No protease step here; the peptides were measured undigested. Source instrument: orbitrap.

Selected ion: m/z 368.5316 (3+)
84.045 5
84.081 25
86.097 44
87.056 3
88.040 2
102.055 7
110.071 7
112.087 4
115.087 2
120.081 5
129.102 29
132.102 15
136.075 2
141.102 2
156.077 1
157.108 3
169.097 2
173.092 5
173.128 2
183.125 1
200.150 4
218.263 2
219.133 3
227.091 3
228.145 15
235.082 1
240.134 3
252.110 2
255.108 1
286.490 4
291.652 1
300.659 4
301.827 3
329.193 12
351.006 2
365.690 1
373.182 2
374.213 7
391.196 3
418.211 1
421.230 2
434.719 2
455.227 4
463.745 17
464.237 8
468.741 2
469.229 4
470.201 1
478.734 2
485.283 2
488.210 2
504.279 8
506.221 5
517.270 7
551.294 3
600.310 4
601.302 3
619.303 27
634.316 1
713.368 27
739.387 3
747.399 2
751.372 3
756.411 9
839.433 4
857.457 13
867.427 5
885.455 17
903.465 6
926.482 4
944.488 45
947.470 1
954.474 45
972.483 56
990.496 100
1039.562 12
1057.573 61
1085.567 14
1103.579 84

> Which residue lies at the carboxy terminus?
L/I (leucine or isoleucine).

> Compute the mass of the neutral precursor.
1102.573 Da, i.e. (m/z − 1.00728) × 3.

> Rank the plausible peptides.
RAEKDRESL
Confidence: 0.99

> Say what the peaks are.
84.045  imm. E-H2O
84.081  imm. K-NH3
86.097  imm. L/I
88.040  imm. D
102.055  imm. E
112.087  imm. R-NH3
132.102  y1
200.150  a2
219.133  y2
228.145  b2
291.652  b5-H2O^2
300.659  b5^2
329.193  a3
365.690  y6-NH3^2
373.182  int RES
434.719  b7-NH3^2
485.283  b4
488.210  int DRES
504.279  y4
600.310  b5
619.303  y5
739.387  b6-NH3
747.399  y6
756.411  b6
857.457  a7
885.455  b7
944.488  a8
947.470  y8
954.474  b8-H2O
972.483  b8
1103.579  precursor

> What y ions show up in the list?
y1, y2, y4, y5, y6 and y8.